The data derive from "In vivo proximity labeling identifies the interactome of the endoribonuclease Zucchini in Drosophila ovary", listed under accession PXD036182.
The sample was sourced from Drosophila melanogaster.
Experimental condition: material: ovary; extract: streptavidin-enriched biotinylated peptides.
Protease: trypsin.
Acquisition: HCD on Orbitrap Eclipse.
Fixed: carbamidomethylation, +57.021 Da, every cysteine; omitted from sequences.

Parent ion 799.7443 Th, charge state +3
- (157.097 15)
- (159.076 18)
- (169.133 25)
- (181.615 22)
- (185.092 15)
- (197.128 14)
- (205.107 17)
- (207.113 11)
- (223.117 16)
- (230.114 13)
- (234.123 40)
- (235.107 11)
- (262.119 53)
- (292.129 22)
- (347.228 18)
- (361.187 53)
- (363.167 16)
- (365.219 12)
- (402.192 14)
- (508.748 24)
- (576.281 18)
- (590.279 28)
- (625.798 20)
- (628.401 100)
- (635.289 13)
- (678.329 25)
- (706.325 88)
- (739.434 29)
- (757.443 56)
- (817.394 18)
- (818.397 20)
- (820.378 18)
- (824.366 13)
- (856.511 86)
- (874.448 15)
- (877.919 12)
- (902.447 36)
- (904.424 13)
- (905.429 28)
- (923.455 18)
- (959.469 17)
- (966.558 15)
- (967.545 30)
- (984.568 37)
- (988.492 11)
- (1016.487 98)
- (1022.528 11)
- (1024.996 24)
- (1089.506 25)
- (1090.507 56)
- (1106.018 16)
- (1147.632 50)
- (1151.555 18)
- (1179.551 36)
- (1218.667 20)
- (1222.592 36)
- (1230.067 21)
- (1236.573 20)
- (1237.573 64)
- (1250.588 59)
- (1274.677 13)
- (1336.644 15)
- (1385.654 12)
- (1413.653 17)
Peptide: SRGGYGGAPVGGYAYQVQ[Deamidated]PALTVK
Conf.: near certain, 99%
Modified residues: deamidation on Q18 | Matched intensity: 62% | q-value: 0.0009
Peak labels: 157.10 (int VG); 169.13 (int PV-CO); 197.13 (int PV); 207.11 (int YA-CO); 235.11 (int YA); 292.13 (int YQ); 347.23 (y3); 363.17 (int AYQ); 402.19 (b9^2); 508.75 (b12^2); 590.28 (b13^2); 625.80 (b14^2); 628.40 (y6); 635.29 (b7); 678.33 (a8); 706.33 (b8); 739.43 (y7-H2O); 757.44 (y7); 856.51 (y8); 874.45 (a10); 902.45 (b10); 959.47 (b11); 966.56 (y9-H2O); 967.55 (y9-NH3); 984.57 (y9); 988.49 (a12); 1016.49 (b12); 1147.63 (y10); 1151.56 (a13); 1179.55 (b13); 1218.67 (y11); 1222.59 (a14); 1250.59 (b14); 1385.65 (a15); 1413.65 (b15)